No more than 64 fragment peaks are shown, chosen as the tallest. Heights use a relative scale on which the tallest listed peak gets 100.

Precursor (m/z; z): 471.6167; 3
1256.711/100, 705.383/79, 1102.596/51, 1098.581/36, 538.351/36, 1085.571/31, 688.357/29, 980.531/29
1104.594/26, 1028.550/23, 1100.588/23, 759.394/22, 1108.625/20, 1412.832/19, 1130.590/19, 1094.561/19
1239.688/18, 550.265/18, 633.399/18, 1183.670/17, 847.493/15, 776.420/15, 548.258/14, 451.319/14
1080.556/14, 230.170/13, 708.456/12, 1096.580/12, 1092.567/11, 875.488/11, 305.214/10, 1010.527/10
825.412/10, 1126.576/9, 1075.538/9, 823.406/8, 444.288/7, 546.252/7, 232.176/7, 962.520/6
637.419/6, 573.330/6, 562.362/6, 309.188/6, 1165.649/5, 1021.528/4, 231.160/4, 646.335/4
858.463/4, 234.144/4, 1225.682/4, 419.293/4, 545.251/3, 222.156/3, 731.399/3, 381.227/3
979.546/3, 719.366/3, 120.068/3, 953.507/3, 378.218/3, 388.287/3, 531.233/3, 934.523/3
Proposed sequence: (tmtpro)-REDAVSK(tmtpro) (confidence 99%)
Modified residues: a TMTpro tag on the N-terminus and a TMTpro tag on K7
Elemental formula: C48[13C]14H107N13[15N]4O19
Theoretical neutral mass: 1411.8280 Da
Backbone bonds with an ion: 5 of 6
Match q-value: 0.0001
Source protein: Translocon-associated protein subunit gamma (Ssr3, Q9DCF9)
Position in protein: 92-98
Organism: Mus musculus
Peak labels: 231.160 is b_1^2+, 305.214 is intact tag, 451.319 is y_1, 538.351 is y_2, 562.362 is a_2, 573.330 is b_2-NH3, 637.419 is y_3, 688.357 is b_3-NH3, 705.383 is b_3, 708.456 is y_4, 759.394 is b_4-NH3, 776.420 is b_4, 847.493 is a_5, 858.463 is b_5-NH3, 875.488 is b_5, 934.523 is a_6, 962.520 is b_6, 1412.832 is parent

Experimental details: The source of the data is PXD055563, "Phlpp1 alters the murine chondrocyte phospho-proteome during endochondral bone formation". Origin (species): Mus musculus. Sample conditions: material: chondrocytes; extract: total protein (unenriched); fraction: 11. The digest was prepared with trypsin. MS/MS acquired on Orbitrap Fusion Lumos.